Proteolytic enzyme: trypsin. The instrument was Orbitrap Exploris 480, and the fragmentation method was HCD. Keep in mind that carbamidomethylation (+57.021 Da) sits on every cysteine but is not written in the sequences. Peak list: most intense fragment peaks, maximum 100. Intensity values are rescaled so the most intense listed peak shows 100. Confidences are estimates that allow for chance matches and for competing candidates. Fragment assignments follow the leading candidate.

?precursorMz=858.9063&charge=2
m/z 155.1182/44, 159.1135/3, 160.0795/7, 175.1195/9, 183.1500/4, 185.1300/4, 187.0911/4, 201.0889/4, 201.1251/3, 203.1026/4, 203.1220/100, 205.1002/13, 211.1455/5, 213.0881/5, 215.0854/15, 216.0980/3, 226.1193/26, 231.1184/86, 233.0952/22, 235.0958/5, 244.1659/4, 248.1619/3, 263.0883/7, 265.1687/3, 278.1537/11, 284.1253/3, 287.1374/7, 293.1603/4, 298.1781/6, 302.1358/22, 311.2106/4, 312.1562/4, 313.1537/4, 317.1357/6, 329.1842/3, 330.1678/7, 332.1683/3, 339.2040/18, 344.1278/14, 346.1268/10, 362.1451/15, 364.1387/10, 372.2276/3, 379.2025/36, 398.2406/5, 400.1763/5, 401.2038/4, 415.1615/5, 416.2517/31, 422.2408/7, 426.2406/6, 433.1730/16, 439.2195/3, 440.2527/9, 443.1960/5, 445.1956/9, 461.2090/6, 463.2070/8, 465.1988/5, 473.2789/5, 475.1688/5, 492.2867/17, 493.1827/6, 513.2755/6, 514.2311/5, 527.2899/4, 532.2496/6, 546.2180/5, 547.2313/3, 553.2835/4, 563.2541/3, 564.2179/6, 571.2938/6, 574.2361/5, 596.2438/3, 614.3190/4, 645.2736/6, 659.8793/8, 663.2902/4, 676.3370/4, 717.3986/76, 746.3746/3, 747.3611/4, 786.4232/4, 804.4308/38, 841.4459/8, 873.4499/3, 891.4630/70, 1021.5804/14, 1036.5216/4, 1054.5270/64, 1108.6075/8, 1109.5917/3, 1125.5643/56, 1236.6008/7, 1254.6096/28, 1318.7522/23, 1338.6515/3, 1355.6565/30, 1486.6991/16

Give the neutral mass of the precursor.
It is 1715.798 Da, since (m/z − 1.00728) × 2 gives that value.

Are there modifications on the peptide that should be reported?
No, none to report.

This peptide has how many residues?
Residues: 15.

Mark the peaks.
278.1537  y_2 +MK
379.2025  y_3 +T
492.2867  y_4 +I
717.3986  y_6 +PQ
804.4308  y_7 +S
891.4630  y_8 +S
1054.5270  y_9 +Y
1125.5643  y_10 +A
1254.6096  y_11 +E
1355.6565  y_12 +T
1486.6991  y_13 +M
231.1184  b_2 +VM
463.2070  b_4 +MT
663.2902  b_6 +EA
786.4232  y_7-H2O
873.4499  y_8-H2O
1036.5216  y_9-H2O
1236.6008  y_11-H2O
445.1956  b_4-H2O
574.2361  b_5-H2O
645.2736  b_6-H2O
203.1220  a_2
201.0889  internal-EA
205.1002  internal-MT-CO
215.0854  internal-MT-H2O
226.1193  internal-PQ
233.0952  internal-MT
235.0958  internal-MM-CO
263.0883  internal-MM
284.1253  internal-TEA-H2O
302.1358  internal-TEA
313.1537  internal-SPQ
339.2040  internal-PQI
346.1268  internal-MMT-H2O
364.1387  internal-MMT
440.2527  internal-PQIT
465.1988  internal-TEAY
493.1827  internal-MMTE
571.2938  internal-PQITM

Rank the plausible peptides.
VMMTEAYSSPQITMK (very high)

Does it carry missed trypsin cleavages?
No, none.

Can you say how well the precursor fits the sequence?
The theoretical m/z is 858.9039, which gives an error of +2.8 ppm.